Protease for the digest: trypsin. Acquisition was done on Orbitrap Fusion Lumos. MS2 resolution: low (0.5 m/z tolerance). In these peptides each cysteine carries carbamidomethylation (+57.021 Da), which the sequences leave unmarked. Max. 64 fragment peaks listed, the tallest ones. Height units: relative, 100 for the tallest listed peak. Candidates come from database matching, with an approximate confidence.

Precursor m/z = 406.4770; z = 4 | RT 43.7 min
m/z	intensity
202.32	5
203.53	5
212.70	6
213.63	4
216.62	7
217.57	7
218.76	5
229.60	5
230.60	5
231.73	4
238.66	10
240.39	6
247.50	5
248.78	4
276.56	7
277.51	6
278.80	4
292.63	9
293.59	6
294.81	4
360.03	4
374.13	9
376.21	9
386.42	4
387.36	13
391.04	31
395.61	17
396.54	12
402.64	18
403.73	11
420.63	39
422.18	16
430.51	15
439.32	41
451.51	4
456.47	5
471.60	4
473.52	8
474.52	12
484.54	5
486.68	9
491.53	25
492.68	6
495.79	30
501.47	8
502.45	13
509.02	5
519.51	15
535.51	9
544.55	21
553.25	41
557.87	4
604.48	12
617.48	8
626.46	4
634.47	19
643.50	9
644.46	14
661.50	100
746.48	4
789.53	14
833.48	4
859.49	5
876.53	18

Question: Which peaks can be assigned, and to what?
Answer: {"491.53": "y4+", "604.48": "y5+ +L", "661.50": "y6+ +G", "789.53": "y7+ +K", "395.61": "y7++", "876.53": "y8+ +S", "495.79": "y9++ +L", "553.25": "y10++ +D", "420.63": "b3+ +KYQ", "519.51": "b4+ +V", "634.47": "b5+ +D", "643.50": "y6-H2O+", "644.46": "y6-NH3+", "501.47": "b4-H2O+ or b9-H2O++", "492.68": "y4+ isotope"}

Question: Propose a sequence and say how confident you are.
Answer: {"KYQVDLSKGLTNTR": 0.99}

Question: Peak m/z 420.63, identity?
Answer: m/z: 420.63 | Ion: b3+ | Description: the first 3 residues (KYQ), charge 1+